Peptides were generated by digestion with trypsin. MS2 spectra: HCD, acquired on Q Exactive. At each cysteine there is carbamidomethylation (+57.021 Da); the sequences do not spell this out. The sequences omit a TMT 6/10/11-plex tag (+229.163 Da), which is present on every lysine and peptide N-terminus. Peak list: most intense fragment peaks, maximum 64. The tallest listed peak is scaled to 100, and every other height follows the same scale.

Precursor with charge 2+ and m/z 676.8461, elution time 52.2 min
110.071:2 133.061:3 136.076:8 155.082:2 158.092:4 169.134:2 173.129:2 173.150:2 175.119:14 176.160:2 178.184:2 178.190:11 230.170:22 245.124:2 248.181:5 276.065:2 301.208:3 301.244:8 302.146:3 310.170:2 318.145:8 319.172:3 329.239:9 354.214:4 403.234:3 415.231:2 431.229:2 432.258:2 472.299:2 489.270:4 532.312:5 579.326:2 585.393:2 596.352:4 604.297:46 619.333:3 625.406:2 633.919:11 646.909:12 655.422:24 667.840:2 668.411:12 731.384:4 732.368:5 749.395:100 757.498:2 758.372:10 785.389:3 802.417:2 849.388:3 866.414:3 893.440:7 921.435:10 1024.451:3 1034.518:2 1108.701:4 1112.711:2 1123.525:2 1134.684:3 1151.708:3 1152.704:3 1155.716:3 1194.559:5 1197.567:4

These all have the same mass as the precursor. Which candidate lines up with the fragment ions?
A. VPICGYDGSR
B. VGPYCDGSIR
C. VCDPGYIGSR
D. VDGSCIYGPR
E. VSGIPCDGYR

VCDPGYIGSR, listed as C. b and y ions that find a matching peak: 5 for A, 5 for B, 11 for C, 3 for D and 3 for E.

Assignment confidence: confident, 99%
Fragment annotation:
m/z 175.119: y1
m/z 319.172: y3
m/z 432.258: y4
m/z 749.395: y7
m/z 1024.451: y9
m/z 329.239: b1
m/z 489.270: b2
m/z 604.297: b3
m/z 758.372: b5
m/z 921.435: b6
m/z 1034.518: b7
m/z 158.092: y1-NH3
m/z 245.124: y2-NH3
m/z 302.146: y3-NH3
m/z 415.231: y4-NH3
m/z 731.384: y7-H2O
m/z 732.368: y7-NH3
m/z 301.244: a1
m/z 893.440: a6
m/z 667.840: parent-H2O 2+
m/z 155.082: internal PG
m/z 276.065: internal CD
m/z 318.145: internal PGY
m/z 431.229: internal PGYI
m/z 136.076: immonium Y
m/z 230.170: intact tag